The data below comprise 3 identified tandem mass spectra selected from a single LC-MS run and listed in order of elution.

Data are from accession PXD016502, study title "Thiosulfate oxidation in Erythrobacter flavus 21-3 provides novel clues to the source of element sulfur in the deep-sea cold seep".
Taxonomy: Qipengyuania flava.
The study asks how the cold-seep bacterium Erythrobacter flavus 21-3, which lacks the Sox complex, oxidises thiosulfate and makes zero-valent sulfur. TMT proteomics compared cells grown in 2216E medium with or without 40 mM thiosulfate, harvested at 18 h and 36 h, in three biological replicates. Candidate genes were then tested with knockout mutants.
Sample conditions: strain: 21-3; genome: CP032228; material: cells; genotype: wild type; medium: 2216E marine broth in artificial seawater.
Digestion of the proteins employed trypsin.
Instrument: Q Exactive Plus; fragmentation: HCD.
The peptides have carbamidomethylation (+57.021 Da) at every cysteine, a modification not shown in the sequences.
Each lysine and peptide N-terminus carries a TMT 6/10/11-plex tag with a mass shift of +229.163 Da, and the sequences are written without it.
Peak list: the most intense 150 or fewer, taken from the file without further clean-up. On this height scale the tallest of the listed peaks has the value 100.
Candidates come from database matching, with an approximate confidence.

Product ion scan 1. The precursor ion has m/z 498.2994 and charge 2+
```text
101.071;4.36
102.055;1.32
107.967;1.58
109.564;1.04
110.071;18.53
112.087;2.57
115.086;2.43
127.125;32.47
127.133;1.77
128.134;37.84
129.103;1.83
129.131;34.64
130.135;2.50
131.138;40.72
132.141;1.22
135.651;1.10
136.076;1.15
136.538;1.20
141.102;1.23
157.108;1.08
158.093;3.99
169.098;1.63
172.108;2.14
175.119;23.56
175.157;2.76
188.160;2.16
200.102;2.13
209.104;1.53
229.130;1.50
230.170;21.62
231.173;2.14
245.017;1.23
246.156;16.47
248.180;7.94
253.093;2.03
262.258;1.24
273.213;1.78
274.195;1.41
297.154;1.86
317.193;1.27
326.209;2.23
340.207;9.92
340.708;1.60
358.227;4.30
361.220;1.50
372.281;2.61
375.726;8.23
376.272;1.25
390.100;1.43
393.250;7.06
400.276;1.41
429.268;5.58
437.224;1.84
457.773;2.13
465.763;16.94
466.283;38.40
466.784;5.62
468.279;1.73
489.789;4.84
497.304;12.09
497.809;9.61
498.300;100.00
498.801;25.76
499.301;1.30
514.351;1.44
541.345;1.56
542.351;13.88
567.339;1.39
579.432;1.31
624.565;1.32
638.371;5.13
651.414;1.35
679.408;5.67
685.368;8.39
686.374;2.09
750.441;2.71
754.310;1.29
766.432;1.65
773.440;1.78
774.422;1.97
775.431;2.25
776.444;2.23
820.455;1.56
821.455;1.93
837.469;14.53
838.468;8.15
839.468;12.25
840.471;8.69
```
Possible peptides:
1. QALHAAR (confidence 0.99)
Share of listed intensity explained: 67%; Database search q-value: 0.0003; Observed mass: 994.584 Da; Stretches of unproven order: none
Fragment assignments:
101.071 imm. Q
110.071 imm. H
112.087 imm. R-NH3
127.125 tag reporter
127.133 tag reporter
128.134 tag reporter
129.131 tag reporter
130.135 tag reporter
131.138 tag reporter
132.141 tag reporter 13C
157.108 y1-H2O
158.093 y1-NH3
175.119 y1
229.130 y2-NH3
230.170 whole tag
231.173 whole tag 13C
246.156 y2
317.193 y3
340.207 b4 2+
340.708 b4 2+ 13C
358.227 b1
375.726 b5 2+
429.268 b2
437.224 y4-NH3
489.789 parent-NH3 2+
498.300 parent 2+
498.801 parent 2+ 13C
499.301 parent 2+ 13C2
514.351 a3
542.351 b3
567.339 y5
638.371 y6
651.414 a4
679.408 b4
750.441 b5

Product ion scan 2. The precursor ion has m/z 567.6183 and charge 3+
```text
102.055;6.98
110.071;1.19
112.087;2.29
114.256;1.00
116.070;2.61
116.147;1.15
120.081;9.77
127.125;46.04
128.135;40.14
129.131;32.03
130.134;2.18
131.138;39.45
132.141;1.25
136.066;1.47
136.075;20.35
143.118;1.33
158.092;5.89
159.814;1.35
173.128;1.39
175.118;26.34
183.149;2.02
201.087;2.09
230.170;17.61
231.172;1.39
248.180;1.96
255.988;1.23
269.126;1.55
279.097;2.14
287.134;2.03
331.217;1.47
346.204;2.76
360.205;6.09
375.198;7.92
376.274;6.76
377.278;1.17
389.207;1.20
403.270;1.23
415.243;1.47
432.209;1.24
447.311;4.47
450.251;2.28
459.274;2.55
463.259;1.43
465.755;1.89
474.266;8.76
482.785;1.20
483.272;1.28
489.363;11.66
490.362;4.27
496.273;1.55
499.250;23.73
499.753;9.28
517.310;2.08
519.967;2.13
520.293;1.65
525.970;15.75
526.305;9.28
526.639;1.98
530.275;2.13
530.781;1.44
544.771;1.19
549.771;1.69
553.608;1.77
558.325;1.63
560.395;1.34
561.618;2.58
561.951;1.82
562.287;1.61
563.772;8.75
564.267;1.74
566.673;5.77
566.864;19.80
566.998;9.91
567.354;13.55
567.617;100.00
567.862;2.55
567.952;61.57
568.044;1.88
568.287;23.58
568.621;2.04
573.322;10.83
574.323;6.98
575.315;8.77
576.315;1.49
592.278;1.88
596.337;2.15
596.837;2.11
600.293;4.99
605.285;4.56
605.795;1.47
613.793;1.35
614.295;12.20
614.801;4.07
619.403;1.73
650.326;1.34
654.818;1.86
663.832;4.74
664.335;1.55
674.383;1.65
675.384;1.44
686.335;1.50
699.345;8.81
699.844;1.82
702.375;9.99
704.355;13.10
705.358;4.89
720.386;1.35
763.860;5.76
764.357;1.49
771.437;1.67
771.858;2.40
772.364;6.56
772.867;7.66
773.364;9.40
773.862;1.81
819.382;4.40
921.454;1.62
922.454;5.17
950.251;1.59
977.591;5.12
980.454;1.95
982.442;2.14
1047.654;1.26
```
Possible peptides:
1. FRGEYDETVAER (confidence 0.99)
Share of listed intensity explained: 70%; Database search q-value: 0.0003; Protein match: DNA-directed RNA polymerase sigma-70 factor (sigT, A0A222ES86); Protein's organism: Qipengyuania flava; Observed mass: 1699.833 Da; Stretches of unproven order: F1-E4
Fragment assignments:
102.055 imm. E
112.087 imm. R-NH3
120.081 imm. F
127.125 tag reporter
128.135 tag reporter
129.131 tag reporter
130.134 tag reporter
131.138 tag reporter
132.141 tag reporter 13C
136.075 imm. Y
158.092 y1-NH3
175.118 y1
201.087 int. AE
230.170 whole tag
231.172 whole tag 13C
279.097 int. YD
287.134 y2-NH3
360.205 b4 2+
375.198 y3
474.266 y4
499.250 b6 2+
499.753 b6 2+ 13C
561.618 parent-H2O 3+
561.951 parent-H2O 3+ 13C
562.287 parent-H2O 3+ 13C2
563.772 b7 2+
567.617 parent 3+
567.952 parent 3+ 13C
568.287 parent 3+ 13C2
568.621 parent 3+ 13C3
575.315 y5
576.315 y5 13C
605.285 b8-H2O 2+
614.295 b8 2+
614.801 b8 2+ 13C
654.818 b9-H2O 2+
663.832 b9 2+
664.335 b9 2+ 13C
699.345 b10 2+
699.844 b10 2+ 13C
702.375 b4-NH3
704.355 y6
705.358 y6 13C
763.860 b11 2+
764.357 b11 2+ 13C
819.382 y7
982.442 y8

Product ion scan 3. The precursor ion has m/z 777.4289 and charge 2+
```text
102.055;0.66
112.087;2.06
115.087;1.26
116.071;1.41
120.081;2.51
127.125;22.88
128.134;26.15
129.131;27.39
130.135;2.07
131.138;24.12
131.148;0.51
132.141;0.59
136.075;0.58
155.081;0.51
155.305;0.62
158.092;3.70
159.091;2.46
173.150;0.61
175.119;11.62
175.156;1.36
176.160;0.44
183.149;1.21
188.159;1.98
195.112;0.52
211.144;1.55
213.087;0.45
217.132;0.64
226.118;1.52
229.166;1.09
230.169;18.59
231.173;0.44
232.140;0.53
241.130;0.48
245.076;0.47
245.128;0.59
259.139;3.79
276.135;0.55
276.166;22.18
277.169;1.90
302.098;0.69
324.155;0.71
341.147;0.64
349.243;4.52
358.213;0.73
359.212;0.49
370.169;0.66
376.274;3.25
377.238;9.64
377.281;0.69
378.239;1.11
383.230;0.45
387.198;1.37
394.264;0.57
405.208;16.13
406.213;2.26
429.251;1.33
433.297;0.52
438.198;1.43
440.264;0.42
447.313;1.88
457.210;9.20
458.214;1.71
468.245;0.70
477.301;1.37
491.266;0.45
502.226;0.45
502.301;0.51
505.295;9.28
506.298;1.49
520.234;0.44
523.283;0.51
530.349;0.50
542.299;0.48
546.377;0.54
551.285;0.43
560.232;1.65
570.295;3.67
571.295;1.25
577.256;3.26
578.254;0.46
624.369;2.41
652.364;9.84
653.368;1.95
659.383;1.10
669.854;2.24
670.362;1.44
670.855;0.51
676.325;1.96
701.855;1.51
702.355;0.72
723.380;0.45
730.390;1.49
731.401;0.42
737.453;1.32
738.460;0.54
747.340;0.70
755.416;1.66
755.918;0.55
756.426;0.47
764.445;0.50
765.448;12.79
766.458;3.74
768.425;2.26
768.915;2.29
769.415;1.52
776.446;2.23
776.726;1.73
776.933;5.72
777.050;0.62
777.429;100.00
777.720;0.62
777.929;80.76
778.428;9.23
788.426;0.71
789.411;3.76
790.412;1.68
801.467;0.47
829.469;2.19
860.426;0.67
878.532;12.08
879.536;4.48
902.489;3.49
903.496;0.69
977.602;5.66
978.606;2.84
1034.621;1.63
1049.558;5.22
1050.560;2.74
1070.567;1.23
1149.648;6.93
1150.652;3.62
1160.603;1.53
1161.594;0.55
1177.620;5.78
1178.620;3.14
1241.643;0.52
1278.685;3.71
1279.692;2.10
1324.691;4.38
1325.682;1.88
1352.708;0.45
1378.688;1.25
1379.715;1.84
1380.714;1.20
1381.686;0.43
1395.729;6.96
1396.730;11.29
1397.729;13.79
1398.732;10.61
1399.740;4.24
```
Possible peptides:
1. FQFLLVGDETR (confidence 0.99)
Share of listed intensity explained: 78%; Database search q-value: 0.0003; Protein match: Phosphate acyltransferase (plsX, A0A222ETP2); Protein's organism: Qipengyuania flava; Observed mass: 1552.843 Da; Stretches of unproven order: none
Fragment assignments:
102.055 imm. E
112.087 imm. R-NH3
120.081 imm. F
127.125 tag reporter
128.134 tag reporter
129.131 tag reporter
130.135 tag reporter
131.138 tag reporter
131.148 tag reporter
132.141 tag reporter 13C
158.092 y1-NH3
175.119 y1
230.169 whole tag
231.173 whole tag 13C
245.076 int. DE
259.139 y2-NH3
276.135 int. QF
276.166 y2
277.169 y2 13C
302.098 int. GDE
349.243 a1
377.238 b1
378.239 b1 13C
387.198 y3-H2O
405.208 y3
406.213 y3 13C
477.301 a2
502.226 y4-H2O
502.301 int. QFLL
505.295 b2
506.298 b2 13C
520.234 y4
560.232 y5-NH3
577.256 y5
578.254 y5 13C
624.369 a3
652.364 b3
653.368 b3 13C
676.325 y6
737.453 a4
738.460 a4 13C
765.448 b4
768.425 parent-H2O 2+
768.915 parent-NH3 2+
769.415 parent-NH3 2+ 13C
777.429 parent 2+
777.929 parent 2+ 13C
778.428 parent 2+ 13C2
789.411 y7
790.412 y7 13C
878.532 b5
879.536 b5 13C
902.489 y8
903.496 y8 13C
977.602 b6
978.606 b6 13C
1034.621 b7
1049.558 y9
1050.560 y9 13C
1149.648 b8
1150.652 b8 13C
1177.620 y10
1178.620 y10 13C
1278.685 b9
1279.692 b9 13C